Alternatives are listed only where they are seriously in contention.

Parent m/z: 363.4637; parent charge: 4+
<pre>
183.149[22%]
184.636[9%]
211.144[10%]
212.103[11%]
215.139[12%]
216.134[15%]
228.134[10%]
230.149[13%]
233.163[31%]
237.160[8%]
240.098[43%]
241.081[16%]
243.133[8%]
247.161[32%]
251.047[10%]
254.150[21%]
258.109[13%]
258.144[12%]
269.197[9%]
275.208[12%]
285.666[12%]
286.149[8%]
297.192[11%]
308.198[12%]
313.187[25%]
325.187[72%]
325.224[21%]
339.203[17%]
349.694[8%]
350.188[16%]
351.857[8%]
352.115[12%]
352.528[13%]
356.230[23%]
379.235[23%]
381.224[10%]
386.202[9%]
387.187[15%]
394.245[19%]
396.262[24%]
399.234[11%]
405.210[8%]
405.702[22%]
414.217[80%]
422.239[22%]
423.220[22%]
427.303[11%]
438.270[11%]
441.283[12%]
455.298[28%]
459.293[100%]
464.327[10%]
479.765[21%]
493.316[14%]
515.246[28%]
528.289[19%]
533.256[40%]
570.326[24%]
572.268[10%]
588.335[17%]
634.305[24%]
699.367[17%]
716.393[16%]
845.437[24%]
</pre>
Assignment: VKPAPIEQEPSKK
Estimated confidence: 99%
Mods: none
Formula: C65H111N17O20
Calculated mass: 1449.8191 Da
Matched intensity: 56%
Cleavages seen: 8 of 12
Protein match: Serine--tRNA ligase, cytoplasmic (SARS1, P49591)
Organism: Homo sapiens
Observed mass: 1449.826 Da
Order not shown by the fragments: V1-P3, P10-S11
Fragment ions: [(459.293, "y4"), (414.217, "y7-H2O²⁺"), (240.098, "int(EQ-H2O)"), (247.161, "b5²⁺"), (313.187, "int(PSK)"), (570.326, "y5-H2O"), (845.437, "y7"), (396.262, "b4"), (379.235, "b4-NH3"), (423.220, "y7²⁺"), (479.765, "y8²⁺"), (325.224, "b3"), (528.289, "y9²⁺"), (394.245, "int(KPAP)"), (588.335, "y5"), (699.367, "y6-NH3"), (716.393, "y6"), (350.188, "y6-NH3²⁺"), (216.134, "int(SK)"), (493.316, "b5"), (258.109, "int(EQ)"), (230.149, "y4²⁺"), (352.528, "y9³⁺"), (308.198, "b3-NH3"), (275.208, "y2"), (285.666, "y5-H2O²⁺"), (441.283, "y4-H2O"), (215.139, "int(IE-CO)"), (297.192, "int(KPA)"), (211.144, "b2-NH3"), (243.133, "int(IE)"), (349.694, "y6-H2O²⁺")]

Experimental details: Biological source: Homo sapiens. Sample details: material: cell lysate tryptic digest; method: 1D RP UHPLC-MS/MS, 480 min gradient. Fragmentation used: HCD.